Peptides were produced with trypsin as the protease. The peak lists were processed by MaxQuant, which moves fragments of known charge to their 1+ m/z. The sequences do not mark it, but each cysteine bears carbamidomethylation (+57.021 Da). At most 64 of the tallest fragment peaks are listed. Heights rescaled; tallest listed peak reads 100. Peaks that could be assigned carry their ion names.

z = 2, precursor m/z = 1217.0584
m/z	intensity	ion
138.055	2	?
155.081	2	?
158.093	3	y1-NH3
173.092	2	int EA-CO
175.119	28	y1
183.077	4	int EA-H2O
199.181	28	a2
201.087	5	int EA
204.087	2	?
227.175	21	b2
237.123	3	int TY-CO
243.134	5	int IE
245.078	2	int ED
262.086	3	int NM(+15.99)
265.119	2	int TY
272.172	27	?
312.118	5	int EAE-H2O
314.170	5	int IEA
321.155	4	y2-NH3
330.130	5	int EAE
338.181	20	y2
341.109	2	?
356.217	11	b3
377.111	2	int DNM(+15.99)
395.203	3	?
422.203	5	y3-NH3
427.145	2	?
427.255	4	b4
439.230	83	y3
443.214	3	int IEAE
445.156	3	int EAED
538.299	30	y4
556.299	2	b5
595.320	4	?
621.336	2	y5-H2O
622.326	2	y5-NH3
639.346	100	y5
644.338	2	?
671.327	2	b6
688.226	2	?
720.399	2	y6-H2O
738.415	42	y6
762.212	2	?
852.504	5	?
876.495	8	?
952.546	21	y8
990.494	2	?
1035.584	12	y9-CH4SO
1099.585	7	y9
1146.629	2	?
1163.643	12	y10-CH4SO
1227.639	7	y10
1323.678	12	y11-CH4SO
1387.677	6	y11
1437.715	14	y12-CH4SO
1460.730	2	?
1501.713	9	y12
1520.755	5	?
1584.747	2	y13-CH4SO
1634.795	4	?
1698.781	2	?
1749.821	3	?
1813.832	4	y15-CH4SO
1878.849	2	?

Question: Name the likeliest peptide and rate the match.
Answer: LIEAEDNM(+15.99)NCQM(+15.99)TLVTVTYR
Certainty: 99%

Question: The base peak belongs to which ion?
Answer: m/z 639.346 = y5; the last 5 residues (TVTYR), charge 1+.